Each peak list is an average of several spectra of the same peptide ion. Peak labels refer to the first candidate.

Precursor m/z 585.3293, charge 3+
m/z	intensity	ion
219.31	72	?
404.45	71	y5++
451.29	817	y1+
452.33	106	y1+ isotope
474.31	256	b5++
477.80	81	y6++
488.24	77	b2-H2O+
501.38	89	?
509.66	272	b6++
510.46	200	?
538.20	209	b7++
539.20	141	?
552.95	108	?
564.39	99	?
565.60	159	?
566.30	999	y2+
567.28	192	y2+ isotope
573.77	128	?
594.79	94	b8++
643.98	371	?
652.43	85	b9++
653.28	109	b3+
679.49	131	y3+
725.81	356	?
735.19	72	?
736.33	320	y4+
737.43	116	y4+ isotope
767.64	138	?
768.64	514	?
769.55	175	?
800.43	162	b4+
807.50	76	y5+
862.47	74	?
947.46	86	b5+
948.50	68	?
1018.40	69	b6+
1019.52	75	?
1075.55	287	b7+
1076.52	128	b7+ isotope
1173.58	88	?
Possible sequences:
1) [iTRAQ8plex]-SNFFFAGIDK[iTRAQ8plex] 99%
Modifications: an iTRAQ 8-plex tag on the N-terminus and an iTRAQ 8-plex tag on K10
Molecular formula: C69[13C]14H124N18[15N]2O21
Monoisotopic mass: 1752.9660 Da
Share of listed intensity explained: 62%
Order taken from the database: S1-F3

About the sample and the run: The sample derives from Arabidopsis thaliana. Fragmented using CID. MS2 resolution: low (0.5 m/z tolerance).